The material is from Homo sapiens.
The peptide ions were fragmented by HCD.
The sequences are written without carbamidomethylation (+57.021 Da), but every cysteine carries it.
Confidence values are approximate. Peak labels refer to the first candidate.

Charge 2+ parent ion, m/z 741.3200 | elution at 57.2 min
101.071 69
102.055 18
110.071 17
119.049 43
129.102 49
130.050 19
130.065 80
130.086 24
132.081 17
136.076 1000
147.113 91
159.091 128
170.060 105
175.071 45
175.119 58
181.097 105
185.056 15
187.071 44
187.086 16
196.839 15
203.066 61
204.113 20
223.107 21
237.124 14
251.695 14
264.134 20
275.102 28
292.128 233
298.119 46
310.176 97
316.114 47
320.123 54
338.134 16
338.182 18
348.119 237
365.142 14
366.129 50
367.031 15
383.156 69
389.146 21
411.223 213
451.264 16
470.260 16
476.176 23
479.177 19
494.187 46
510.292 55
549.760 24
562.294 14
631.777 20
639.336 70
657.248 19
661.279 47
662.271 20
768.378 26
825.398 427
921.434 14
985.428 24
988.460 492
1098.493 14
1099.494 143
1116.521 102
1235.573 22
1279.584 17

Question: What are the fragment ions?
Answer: {"101.07": "imm(Q)", "102.06": "imm(E)", "129.10": "y1-18", "130.09": "y1-17", "136.08": "imm(Y)", "147.11": "y1", "175.07": "a2", "185.06": "b2-18", "187.07": "int. GE", "203.07": "b2", "264.13": "int. YQ-28", "292.13": "int. YQ", "310.18": "y2", "316.11": "int. GEE", "338.13": "a3", "348.12": "b3-18", "366.13": "b3", "411.22": "y3", "476.18": "b4-18", "479.18": "int. YGEE", "494.19": "b4", "510.29": "y4", "549.76": "y9-18^2+", "631.78": "y10-17^2+", "639.34": "y5", "657.25": "b5", "768.38": "y6", "825.40": "y7", "988.46": "y8", "1099.49": "y9-17", "1116.52": "y9", "1279.58": "y10"}

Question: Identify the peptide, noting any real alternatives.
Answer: DSYQYGEEVTYK (90%)

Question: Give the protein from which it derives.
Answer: Complement factor H (CFH, P08603), residues 947 to 958.

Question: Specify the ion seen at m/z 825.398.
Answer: For m/z 825.398, the assignment is y7: the last 7 residues (GEEVTYK), charge 1+.

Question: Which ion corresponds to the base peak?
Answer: m/z 136.076 corresponds to imm(Y), i.e. the immonium ion of tyrosine.